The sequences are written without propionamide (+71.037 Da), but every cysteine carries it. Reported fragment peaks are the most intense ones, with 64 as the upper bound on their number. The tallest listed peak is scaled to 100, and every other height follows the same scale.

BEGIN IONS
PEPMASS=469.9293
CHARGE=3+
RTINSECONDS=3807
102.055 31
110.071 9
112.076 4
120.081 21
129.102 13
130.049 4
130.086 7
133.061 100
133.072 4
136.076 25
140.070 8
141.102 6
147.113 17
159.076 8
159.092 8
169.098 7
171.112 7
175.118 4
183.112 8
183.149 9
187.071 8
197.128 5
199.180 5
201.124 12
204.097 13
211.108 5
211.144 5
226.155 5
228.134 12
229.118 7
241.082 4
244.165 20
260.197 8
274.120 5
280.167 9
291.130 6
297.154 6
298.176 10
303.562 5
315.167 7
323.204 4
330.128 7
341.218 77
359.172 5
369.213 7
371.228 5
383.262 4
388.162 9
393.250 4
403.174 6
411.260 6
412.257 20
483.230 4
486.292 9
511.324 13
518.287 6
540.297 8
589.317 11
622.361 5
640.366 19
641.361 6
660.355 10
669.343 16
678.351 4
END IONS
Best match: PLSIEEVEVAPPK - 99%
Calculated monoisotopic mass: 1406.7657 Da
Matched intensity: 42%
Cleavages seen: 11 of 12
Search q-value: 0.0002
Precursor neutral mass: 1406.766 Da
Annotated peaks:
341.218 → y3
102.055 → imm E
244.165 → y2
412.257 → y4
640.366 → y6
147.113 → y1
669.343 → b6
129.102 → y1-H2O
511.324 → y5
298.176 → b3
183.149 → a2
280.167 → b3-H2O
540.297 → b5
130.086 → y1-NH3
171.112 → y3²⁺
411.260 → b4
211.144 → b2
226.155 → y2-H2O
622.361 → y6-H2O
393.250 → b4-H2O
383.262 → a4

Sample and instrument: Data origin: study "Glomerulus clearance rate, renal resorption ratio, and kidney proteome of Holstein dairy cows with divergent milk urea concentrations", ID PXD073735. organism=Bos taurus. Sample details: strain: German Holstein; material: kidney cortex and medulla; medium: total mixed ration, 15% crude protein. Digest: trypsin. Acquisition instrument: Q Exactive HF.